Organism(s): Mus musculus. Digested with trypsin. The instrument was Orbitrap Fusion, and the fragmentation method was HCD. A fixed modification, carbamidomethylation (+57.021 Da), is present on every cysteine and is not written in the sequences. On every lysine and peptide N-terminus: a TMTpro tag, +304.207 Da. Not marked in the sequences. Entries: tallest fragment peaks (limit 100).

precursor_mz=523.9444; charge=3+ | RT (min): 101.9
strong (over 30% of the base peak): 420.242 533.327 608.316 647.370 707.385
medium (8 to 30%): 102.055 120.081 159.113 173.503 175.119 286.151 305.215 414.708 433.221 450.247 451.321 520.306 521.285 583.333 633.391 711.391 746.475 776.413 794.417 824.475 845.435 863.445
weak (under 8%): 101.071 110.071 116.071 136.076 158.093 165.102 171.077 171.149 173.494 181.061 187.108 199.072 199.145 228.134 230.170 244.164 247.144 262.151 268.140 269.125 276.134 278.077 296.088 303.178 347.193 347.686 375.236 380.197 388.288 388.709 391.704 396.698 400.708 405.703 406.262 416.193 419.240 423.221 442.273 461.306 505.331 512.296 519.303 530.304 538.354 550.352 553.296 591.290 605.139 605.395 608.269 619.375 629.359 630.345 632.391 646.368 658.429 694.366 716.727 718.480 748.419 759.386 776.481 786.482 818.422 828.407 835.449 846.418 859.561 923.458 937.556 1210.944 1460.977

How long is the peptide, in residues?
It has 11 residues.

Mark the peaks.
ion	m/z
y1 +R	175.119
y2 +Q	303.178
y3 +F	450.247
y4 +A	521.285
y5 +S	608.316
y6 +V	707.385
y7 +S	794.417
y8 +E	923.458
b1 +D	420.242
b2 +L	533.327
b3 +N	647.370
b4 +E	776.413
b5 +S	863.445
y1-NH3	158.093
y2-NH3	286.151
y3-NH3	433.221
y5-NH3	591.290
y7-H2O^2+	388.709
b3-H2O	629.359
b3-NH3	630.345
b4-NH3	759.386
b5-H2O	845.435
b5-NH3	846.418
a2	505.331
a3	619.375
a4	748.419
a5	835.449
internal SV-CO	159.113
internal SV	187.108
internal LN	228.134
internal FQ	276.134
immonium Q	101.071
immonium E	102.055
immonium F	120.081
tag ion	305.215

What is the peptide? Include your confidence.
DLNESVSAFQR
Assignment confidence: 99%

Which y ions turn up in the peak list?
y1, y2, y3, y4, y5, y6, y7 and y8.

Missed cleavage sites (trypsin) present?
No missed cleavages.

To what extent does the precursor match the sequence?
Using the theoretical m/z of 523.9446, one obtains an error of -0.4 ppm.